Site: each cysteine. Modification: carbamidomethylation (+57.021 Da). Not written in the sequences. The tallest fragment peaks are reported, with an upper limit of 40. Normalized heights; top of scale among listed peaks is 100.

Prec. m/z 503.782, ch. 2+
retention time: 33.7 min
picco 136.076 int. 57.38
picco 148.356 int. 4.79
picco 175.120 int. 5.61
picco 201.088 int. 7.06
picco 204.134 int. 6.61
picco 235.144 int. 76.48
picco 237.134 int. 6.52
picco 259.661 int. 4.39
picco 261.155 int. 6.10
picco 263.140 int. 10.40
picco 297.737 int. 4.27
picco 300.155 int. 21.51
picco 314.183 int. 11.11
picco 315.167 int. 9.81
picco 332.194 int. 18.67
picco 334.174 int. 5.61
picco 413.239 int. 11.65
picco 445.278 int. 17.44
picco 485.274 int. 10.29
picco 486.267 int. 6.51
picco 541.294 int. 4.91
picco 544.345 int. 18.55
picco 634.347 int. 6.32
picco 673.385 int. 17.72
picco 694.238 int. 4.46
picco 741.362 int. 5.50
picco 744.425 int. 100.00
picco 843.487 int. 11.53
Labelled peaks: y2+ = 204.134, y3+ = 332.194, y4+ = 445.278, y5+ = 544.345, y6+ = 673.385, y7+ = 744.425, y8+ = 843.487, b2+ = 263.140, b3+ = 334.174, y3-H2O+ = 314.183, y3-NH3+ = 315.167, y8-H2O++ = 413.239, a2+ = 235.144, AE internal = 201.088, VAE internal = 300.155, imm(Y) = 136.076
Proposed peptides:
  YVAEVLQGK [99%]
Mods: none | Intensity explained: 85% | Cleavages seen: 7 of 8 | Observed mass: 1005.549 Da

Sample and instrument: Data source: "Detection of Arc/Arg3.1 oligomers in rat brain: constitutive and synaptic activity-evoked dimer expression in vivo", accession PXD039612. Derived from Rattus norvegicus. The peptides come from proteins digested with trypsin. Peptides were fragmented with HCD and the spectra were recorded on Orbitrap Exploris 480.